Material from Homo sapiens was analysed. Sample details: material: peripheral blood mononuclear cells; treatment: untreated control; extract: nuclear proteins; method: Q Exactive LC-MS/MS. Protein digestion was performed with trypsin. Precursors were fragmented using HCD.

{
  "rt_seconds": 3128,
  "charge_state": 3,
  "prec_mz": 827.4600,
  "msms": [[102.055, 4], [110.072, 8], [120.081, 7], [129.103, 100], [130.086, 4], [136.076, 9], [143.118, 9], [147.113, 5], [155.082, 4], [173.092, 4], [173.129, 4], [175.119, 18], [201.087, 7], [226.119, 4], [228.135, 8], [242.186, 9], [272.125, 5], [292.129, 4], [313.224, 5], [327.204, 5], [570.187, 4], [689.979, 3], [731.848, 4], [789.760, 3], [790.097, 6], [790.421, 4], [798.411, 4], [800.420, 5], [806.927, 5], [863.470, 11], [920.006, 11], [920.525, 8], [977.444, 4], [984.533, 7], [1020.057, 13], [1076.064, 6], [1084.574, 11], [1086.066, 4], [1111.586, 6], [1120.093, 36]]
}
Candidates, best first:
#1 LKAEAELLQQQKELAQEQARR [highly likely]
Modified residues: none | Formula: C105H182N34O35 | Monoisotopic mass: 2479.3507 Da | Intensity explained: 43% | Observed mass: 2479.358 Da | Stretches of unproven order: Q9-R20
Fragment matches:
| m/z | ion |
|---|---|
| 175.119 | y1 |
| 806.927 | y13(2+) |
| 863.470 | y14(2+) |
| 920.006 | y15(2+) |
| 984.533 | y16(2+) |
| 1020.057 | y17(2+) |
| 1084.574 | y18(2+) |
| 1120.093 | y19(2+) |
| 789.760 | y20(3+) |
| 242.186 | b2 |
| 313.224 | b3 |
| 798.411 | y13-NH3(2+) |
| 1076.064 | y18-NH3(2+) |
| 1111.586 | y19-NH3(2+) |
| 272.125 | internal AEA |
| 102.055 | imm E |
| 790.097 | y20(3+)+i |